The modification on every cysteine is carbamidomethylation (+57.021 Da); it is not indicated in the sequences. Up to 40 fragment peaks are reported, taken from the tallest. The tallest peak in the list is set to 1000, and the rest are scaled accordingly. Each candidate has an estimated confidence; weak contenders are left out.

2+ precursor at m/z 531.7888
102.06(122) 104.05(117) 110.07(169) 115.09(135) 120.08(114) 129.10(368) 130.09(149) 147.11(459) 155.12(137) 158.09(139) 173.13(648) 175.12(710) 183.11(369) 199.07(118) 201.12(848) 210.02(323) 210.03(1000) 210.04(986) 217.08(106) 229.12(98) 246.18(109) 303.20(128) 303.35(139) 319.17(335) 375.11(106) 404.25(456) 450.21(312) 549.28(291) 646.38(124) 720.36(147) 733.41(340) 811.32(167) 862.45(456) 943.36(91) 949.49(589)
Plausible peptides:
#1 LSESLETGVK | 0.99
Formula: C45H79N11O18; Calculated monoisotopic mass: 1061.5605 Da; Mass error: +2.4 ppm; Bonds covered: 8 of 9; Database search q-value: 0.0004; Species: Macrostomum lignano
Ions assigned: [(147.11, "y1"), (246.18, "y2"), (303.20, "y3"), (404.25, "y4"), (646.38, "y6"), (733.41, "y7"), (862.45, "y8"), (949.49, "y9"), (201.12, "b2"), (129.10, "y1-H2O"), (130.09, "y1-NH3"), (183.11, "b2-H2O"), (173.13, "a2"), (199.07, "int. SE-H2O"), (217.08, "int. SE"), (102.06, "imm. E")]

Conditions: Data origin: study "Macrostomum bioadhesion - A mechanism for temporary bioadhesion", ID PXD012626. Sample species: Macrostomum lignano. Conditions of this sample: strain: DV1; material: tail tissue; extract: deglycosylated. Protein cleavage by trypsin. The mass spectrometer used was Q Exactive, with HCD as the fragmentation method.